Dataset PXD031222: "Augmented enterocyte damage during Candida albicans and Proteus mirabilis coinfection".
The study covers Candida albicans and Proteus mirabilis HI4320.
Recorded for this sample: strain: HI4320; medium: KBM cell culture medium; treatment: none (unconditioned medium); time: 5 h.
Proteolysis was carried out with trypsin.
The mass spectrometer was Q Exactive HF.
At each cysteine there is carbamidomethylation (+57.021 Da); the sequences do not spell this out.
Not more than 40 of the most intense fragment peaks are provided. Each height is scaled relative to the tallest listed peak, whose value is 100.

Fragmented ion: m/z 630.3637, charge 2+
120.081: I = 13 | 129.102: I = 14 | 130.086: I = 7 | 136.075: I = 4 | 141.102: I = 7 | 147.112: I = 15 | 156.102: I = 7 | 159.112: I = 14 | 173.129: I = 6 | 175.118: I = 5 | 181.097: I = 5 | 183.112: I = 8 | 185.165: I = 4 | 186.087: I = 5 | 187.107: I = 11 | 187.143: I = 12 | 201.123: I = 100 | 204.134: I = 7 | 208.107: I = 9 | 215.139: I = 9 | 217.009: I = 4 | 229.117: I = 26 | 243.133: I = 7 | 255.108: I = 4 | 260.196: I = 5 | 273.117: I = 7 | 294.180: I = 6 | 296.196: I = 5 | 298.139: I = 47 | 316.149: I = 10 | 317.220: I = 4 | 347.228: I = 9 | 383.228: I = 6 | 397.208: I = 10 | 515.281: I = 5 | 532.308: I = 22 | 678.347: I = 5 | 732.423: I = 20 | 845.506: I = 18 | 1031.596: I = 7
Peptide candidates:
#1 DISVLTVGQSLK 99%
Modifications: none; Theoretical neutral mass: 1258.7133 Da; Mass error: -0.3 ppm; Matched intensity: 75%; Protein: RNA chaperone ProQ (proQ, B4ETI7); Protein's organism: Proteus mirabilis; Observed mass: 1258.713 Da; Order not shown by the fragments: D1-I2, T6-V7, G8-Q9
Assignments: 129.102 -> y1-H2O | 130.086 -> y1-NH3 | 147.112 -> y1 | 159.112 -> int(SV-CO) | 186.087 -> int(GQ) | 187.107 -> int(SV) | 187.143 -> int(LT-CO) | 201.123 -> a2 | 215.139 -> int(LT) | 229.117 -> b2 | 255.108 -> int(GQS-H2O) | 260.196 -> y2 | 273.117 -> int(GQS) | 298.139 -> b3-H2O | 316.149 -> b3 | 347.228 -> y3 | 397.208 -> b4-H2O | 515.281 -> y5-NH3 | 532.308 -> y5 | 732.423 -> y7 | 845.506 -> y8